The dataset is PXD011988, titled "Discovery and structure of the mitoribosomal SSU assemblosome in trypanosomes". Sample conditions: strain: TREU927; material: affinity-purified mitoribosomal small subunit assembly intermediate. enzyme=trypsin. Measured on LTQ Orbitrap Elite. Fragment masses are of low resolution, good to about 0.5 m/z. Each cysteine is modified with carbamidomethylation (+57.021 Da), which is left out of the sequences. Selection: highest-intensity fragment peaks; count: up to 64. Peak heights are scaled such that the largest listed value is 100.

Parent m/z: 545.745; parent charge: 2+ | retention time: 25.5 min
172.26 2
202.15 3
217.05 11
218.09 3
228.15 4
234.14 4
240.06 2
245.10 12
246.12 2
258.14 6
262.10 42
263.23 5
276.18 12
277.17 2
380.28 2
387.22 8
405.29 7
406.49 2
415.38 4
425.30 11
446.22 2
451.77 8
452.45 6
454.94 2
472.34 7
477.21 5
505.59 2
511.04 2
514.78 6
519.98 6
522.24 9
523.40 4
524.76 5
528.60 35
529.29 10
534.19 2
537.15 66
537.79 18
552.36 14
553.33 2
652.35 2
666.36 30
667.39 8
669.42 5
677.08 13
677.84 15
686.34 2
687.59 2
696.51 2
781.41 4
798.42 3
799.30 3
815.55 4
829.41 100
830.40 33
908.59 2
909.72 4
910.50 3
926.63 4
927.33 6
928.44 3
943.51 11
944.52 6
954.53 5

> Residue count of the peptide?
Residue count: 8.

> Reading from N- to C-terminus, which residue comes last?
Lysine, K.

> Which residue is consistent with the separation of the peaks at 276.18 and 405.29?
Between the peaks lies a gap of 129.11, matching glutamate (E), for which the residue mass is 129.04.

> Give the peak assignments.
y6 = 829.41, p-H2O(2+) = 537.15, b2 = 262.10, y6 isotope = 830.40, y5 = 666.36, y4 = 552.36, y2 = 276.18, b2-NH3 = 245.10, y7 = 943.51, b3 = 425.30, b4-NH3 = 522.24, y3-H2O = 387.22, y5 isotope = 667.39, y3 = 405.29, y7(2+) = 472.34, y2-H2O = 258.14, b5-NH3 = 669.42, a2 = 234.14, b6 = 815.55, b6-NH3 = 798.42, b5 = 686.34, y4 isotope = 553.33

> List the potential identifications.
FNYNFEEK (99%)

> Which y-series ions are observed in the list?
y2, y3, y4, y5, y6 and y7.

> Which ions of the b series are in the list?
b2, b3, b5 and b6.

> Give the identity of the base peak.
m/z 829.41 corresponds to y6, i.e. the last 6 residues (YNFEEK), charge 1+.

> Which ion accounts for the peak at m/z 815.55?
For m/z 815.55, the assignment is b6: the first 6 residues (FNYNFE), charge 1+.